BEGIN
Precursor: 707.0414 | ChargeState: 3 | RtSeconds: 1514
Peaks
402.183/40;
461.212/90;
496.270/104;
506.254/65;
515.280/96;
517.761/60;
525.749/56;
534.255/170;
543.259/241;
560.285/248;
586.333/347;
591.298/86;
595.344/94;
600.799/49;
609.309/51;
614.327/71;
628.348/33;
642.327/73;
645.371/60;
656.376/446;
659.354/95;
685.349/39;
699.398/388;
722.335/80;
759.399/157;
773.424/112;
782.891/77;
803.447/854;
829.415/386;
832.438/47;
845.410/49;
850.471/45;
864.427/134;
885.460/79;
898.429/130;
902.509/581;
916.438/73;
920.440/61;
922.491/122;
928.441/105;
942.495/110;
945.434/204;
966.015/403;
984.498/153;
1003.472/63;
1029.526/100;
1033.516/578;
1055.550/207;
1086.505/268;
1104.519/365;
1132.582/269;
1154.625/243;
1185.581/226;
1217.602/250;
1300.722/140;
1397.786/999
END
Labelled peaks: 656.38 [y7] | 803.45 [y8] | 902.51 [y9] | 1300.72 [y13] | 1397.79 [y14] | 699.40 [y14++] | 850.47 [y17++] | 922.49 [y19++] | 966.02 [y20++] | 722.34 [b8] | 916.44 [b10] | 1003.47 [b11] | 1104.52 [b12] | 1217.60 [b13] | 609.31 [b13++] | 885.46 [y18-NH3++] | 898.43 [b10-H2O] | 1086.51 [b12-H2O] | 600.80 [b13-NH3++] | 595.34 [int PPSTIV]
Candidate sequences:
* TSSGSSSKPPSTIVFGNAAVPK - high, 99%
Theoretical neutral mass: 2118.0957 Da | Intensity explained: 51% | Cleavages seen: 11 of 21 | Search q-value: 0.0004 | Order not shown by the fragments: T1-S2, G4-S5, S6-K8, G16-K22

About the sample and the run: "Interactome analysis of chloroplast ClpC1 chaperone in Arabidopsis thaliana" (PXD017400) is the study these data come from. Material from Arabidopsis thaliana was analysed. Sample details: material: rosette leaf, StrepTactin affinity eluate. The digesting enzyme was trypsin. The measurements were made on Q Exactive.